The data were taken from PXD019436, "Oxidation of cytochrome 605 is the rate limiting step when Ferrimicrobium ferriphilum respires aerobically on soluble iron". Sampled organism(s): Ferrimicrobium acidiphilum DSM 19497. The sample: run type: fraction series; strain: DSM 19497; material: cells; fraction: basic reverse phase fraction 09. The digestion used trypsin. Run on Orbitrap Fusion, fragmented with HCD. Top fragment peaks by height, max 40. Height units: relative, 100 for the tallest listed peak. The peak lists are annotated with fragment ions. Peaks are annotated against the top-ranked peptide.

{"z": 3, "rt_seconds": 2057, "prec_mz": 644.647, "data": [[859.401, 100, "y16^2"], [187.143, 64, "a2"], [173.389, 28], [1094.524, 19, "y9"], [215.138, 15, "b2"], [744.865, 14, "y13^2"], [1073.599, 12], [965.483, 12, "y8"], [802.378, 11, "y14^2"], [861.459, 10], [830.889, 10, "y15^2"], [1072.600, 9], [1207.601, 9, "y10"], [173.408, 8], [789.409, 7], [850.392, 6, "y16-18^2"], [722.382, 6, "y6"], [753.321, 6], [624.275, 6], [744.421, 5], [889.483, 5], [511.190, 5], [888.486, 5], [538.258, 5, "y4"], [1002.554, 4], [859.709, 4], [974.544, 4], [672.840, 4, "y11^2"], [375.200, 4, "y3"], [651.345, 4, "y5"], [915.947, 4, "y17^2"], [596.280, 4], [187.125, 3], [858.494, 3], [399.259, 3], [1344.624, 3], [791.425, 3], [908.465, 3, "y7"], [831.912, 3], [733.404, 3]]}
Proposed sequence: TLGGN[+0.9840]SGHIEGWALYAER (confident)
Modifications: deamidation on N5
Molecular formula: C85H126N24O28
Monoisotopic mass: 1930.9173 Da
Bonds covered: 14 of 17
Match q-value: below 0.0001
From protein: DUF885 domain-containing protein (FEAC_05090, A0A0D8FX93)
Order not shown by the fragments: S6-G7, A16-R18